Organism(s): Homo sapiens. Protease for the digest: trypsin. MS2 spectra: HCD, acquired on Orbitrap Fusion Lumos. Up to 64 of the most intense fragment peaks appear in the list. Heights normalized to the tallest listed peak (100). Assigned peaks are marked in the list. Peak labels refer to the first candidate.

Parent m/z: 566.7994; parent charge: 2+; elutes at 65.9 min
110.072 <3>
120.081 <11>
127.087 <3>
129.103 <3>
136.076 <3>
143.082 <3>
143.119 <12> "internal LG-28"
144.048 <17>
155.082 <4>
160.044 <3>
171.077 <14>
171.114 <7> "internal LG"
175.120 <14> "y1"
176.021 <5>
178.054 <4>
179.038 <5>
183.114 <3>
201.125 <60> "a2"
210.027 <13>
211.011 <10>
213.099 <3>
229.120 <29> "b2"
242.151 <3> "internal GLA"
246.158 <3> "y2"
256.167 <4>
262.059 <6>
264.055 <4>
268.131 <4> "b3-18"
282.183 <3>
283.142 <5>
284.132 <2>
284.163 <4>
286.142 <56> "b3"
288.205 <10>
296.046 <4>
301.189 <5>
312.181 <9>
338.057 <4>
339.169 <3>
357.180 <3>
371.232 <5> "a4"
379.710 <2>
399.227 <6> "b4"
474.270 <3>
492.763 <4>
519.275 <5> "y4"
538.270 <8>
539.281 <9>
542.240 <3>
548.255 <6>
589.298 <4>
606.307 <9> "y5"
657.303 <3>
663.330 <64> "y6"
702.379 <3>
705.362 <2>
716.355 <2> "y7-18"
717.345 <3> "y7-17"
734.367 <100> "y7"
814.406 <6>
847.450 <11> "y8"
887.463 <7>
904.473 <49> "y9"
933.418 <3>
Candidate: DLGLAGSC[+57.0215]LAR
Estimated probability: 90%
Theoretical neutral mass: 1131.5706 Da; Precursor mass error: +12.0 ppm; Explained intensity: 65%; Cleavages seen: 8 of 10; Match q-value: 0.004; Protein match: Collagen alpha-2(IV) chain (COL4A2, P08572); Organism: Homo sapiens; Measured neutral mass: 1131.584 Da; Order not fixed by the main ion series: D1-L2, C8-L9